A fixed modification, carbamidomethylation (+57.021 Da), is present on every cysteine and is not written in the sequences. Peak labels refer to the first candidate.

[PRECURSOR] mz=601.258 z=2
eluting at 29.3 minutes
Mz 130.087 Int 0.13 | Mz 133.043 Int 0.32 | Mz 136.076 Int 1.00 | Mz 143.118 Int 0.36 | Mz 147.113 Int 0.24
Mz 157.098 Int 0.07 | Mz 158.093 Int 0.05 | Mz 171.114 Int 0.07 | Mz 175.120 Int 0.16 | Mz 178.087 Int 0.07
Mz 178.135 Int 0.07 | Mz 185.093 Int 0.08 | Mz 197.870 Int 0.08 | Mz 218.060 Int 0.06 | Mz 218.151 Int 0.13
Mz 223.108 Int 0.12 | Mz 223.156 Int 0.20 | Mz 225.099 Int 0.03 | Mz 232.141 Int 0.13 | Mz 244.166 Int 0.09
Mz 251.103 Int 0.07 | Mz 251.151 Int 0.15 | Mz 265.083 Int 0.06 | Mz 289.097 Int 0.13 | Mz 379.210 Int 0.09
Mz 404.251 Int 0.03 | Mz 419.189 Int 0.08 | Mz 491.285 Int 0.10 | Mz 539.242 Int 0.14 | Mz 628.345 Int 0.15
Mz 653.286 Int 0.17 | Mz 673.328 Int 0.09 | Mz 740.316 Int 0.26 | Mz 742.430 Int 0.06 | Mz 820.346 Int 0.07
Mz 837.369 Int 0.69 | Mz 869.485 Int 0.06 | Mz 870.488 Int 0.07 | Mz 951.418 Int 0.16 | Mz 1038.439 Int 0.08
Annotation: 175.120 -> y1, 232.141 -> y2, 379.210 -> y3, 539.242 -> y4, 653.286 -> y5, 740.316 -> y6, 837.369 -> y7, 419.189 -> y7++, 951.418 -> y8, 1038.439 -> y9, 251.103 -> b2, 158.093 -> y1-NH3, 820.346 -> y7-NH3, 223.108 -> a2, 157.098 -> int. PS-CO, 185.093 -> int. PS, 133.043 -> C(cam) immonium, 136.076 -> Y immonium
Top candidate: YSNPSNCFGR 99%
Modified residues: only the fixed ones | Chemical formula: C50H72N16O17S | Calculated monoisotopic mass: 1200.4982 Da | Intensity explained: 61% | Bonds covered: 9 of 9 | Organism: Equus caballus | Observed mass: 1200.501 Da
Probably mixed in: GLCGAIHSSVAK, 2+, precursor 600.32. Ions: 147.113 -> y1, 171.114 -> b2, 218.151 -> y2, 404.251 -> y4, 491.285 -> y5, 628.345 -> y6, 869.485 -> y9

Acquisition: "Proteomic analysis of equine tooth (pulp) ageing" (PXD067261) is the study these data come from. Sample: Equus caballus. Proteins were proteolysed with trypsin. Spectrometer: Q Exactive HF.